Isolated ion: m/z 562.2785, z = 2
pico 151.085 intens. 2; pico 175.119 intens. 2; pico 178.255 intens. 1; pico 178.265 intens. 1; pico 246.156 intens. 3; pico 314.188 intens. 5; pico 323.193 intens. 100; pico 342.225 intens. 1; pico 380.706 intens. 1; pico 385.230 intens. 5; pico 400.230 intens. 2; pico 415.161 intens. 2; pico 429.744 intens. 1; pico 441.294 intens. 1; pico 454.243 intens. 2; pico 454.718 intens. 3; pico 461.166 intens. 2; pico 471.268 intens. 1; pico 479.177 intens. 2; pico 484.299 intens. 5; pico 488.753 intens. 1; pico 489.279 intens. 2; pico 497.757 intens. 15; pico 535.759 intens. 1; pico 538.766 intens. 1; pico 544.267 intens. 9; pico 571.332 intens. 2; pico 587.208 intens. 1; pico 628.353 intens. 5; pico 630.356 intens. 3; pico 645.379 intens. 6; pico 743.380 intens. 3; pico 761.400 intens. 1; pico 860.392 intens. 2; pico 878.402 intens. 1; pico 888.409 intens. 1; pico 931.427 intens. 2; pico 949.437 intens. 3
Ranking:
1) ESFDGSVRAR: secure
Formula: C46H74N16O17
Monoisotopic mass: 1122.5418 Da
Precursor mass error: +0.6 ppm
Bonds covered: 6 of 9
Protein: Nucleolin (NCL, P19338)
Taxon: Homo sapiens
Precursor neutral mass: 1122.542 Da
Explained peaks: 323.193 (y_6++) | 497.757 (y_9++) | 645.379 (y_6) | 628.353 (y_6-NH3) | 385.230 (y_3-NH3) | 314.188 (y_6-H2O++) | 484.299 (y_4-NH3) | 743.380 (y_7-NH3) | 246.156 (y_2) | 949.437 (b_9) | 175.119 (y_1) | 461.166 (b_4-H2O) | 454.243 (y_8++) | 571.332 (y_5-NH3) | 931.427 (b_9-H2O) | 479.177 (b_4) | 400.230 (internal GSVR) | 860.392 (b_8-H2O) | 380.706 (y_7++) | 488.753 (y_9-H2O++) | 878.402 (b_8)

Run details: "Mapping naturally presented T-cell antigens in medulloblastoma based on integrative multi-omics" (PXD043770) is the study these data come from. Sample from Homo sapiens. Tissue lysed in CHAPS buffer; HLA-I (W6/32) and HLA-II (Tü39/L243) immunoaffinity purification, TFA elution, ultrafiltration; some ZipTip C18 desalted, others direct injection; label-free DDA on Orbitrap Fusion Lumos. Sample conditions: material: brain tumor tissue; clinical group: medulloblastoma; extract: HLA class I immunoprecipitation (W6/32). Digestion protocol: none (no protease). Instrument used: Orbitrap Fusion Lumos. Fragmentation used: CID.